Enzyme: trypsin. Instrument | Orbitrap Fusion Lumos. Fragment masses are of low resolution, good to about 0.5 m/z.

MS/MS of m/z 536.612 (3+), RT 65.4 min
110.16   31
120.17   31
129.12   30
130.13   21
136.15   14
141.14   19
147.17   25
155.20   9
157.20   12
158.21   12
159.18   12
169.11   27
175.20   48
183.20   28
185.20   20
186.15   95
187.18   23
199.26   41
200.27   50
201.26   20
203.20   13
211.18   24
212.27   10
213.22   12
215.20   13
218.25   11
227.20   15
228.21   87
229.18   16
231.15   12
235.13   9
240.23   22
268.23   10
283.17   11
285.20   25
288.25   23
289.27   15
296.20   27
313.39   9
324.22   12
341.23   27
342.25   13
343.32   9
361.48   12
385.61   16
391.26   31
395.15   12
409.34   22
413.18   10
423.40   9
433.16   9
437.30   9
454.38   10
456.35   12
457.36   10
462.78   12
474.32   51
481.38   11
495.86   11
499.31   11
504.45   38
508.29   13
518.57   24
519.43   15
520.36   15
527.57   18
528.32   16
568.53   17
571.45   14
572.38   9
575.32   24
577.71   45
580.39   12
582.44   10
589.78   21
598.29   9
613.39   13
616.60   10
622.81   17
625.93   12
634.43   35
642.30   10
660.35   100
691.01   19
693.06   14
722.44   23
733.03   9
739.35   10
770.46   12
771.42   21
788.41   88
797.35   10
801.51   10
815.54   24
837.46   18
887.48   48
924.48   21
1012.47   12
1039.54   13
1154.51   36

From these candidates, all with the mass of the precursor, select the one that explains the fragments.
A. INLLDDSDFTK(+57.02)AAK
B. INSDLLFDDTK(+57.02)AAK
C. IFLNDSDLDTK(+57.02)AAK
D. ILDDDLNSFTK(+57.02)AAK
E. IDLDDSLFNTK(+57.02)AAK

A

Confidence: highly likely, 90%
Peak annotations:
imm F	120.17
y1-H2O	129.12
y1	147.17
a2 or y2-H2O	200.27
y2	218.25
b2	228.21
b3-NH3	324.22
b3	341.23
b4-NH3	437.30
y4-H2O	456.35
y8^2	462.78
y4	474.32
y9^2	520.36
y5	575.32
y10^2	577.71
y11^2	634.43
b11^2	660.35
y12^2	691.01
y6	722.44
b7	771.42
y7	837.46
y8	924.48
y9	1039.54
y10	1154.51